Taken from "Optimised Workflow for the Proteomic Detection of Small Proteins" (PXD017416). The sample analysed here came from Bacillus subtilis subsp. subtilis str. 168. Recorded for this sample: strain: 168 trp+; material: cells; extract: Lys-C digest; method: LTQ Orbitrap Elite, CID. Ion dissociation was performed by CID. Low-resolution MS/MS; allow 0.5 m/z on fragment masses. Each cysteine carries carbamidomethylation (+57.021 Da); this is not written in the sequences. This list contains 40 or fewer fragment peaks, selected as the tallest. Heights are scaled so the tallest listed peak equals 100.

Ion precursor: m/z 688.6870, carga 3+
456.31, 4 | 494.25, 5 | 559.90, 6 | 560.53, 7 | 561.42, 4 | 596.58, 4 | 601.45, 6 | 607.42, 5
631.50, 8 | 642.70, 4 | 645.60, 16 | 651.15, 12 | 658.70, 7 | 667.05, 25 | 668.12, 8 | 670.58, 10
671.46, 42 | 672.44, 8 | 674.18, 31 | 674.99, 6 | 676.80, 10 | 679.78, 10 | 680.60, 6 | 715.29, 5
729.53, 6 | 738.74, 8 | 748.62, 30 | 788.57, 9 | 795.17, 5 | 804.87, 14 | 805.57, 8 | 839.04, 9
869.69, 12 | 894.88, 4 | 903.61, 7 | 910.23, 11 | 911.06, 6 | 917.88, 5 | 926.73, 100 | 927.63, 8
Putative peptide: IVNEIYLECHSVLPYSK
Confidence: 99%
Modifications: only the fixed ones
Calculated mass: 2063.0398 Da
Matched intensity: 46%
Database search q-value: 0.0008
Protein's organism: Bacillus subtilis
Interpreted peaks:
m/z 494.25: y4
m/z 607.42: y5
m/z 667.05: y11++
m/z 748.62: y12++
m/z 804.87: y13++
m/z 869.69: y14++
m/z 926.73: y15++
m/z 651.15: y16+++
m/z 456.31: b4
m/z 679.78: b11++
m/z 729.53: b12++